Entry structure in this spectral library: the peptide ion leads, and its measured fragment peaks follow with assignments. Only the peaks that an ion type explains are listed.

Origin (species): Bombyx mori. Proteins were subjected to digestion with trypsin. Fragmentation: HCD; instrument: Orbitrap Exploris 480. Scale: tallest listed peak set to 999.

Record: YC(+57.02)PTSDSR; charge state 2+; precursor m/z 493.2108
112.087 46 imm(R-NH3)
133.044 51 imm(C(cam))
136.077 739 imm(Y)
158.094 46 y(1)-NH3
171.114 41 int(PT-CO)
175.120 152 y(1)
181.098 709 int(PT-H2O)
199.109 32 int(PT)
262.153 375 y(2)
296.107 85 a(2)
324.104 135 b(2)
331.661 64 y(6)²⁺
401.173 37 int(PTSD)
402.675 30 y(7)-H2O²⁺
464.217 68 y(4)
565.261 140 y(5)
644.305 55 y(6)-H2O
645.294 55 y(6)-NH3
662.315 999 y(6)
822.350 31 y(7)
Conf.: secure

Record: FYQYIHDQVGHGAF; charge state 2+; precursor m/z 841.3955
166.087 184 y(1)
167.094 215 int(GH-CO)
195.089 353 int(GH)
252.111 111 int(GHG)
264.136 145 int(YQ-CO)
283.146 999 a(2)
292.131 420 int(YQ)
311.141 419 b(2)
323.148 119 int(GHGA)
381.153 92 int(HDQ)
431.206 291 y(4)
439.200 826 b(3)
455.195 106 int(YQY)
480.223 132 int(HDQV)
488.228 222 y(5)
568.278 86 int(YQYI)
574.270 118 a(4)
587.300 131 y(6)
602.264 245 b(4)
677.821 107 y(12)-NH3²⁺
698.337 137 y(7)-NH3
715.351 160 b(5)
723.339 197 b(12)²⁺
830.384 247 y(8)
852.407 86 b(6)
967.444 796 b(7)
1080.529 275 y(10)
1095.500 138 b(8)
1194.569 132 b(9)
1243.595 291 y(11)
1251.589 272 b(10)
1354.636 123 y(12)-NH3
Conf.: secure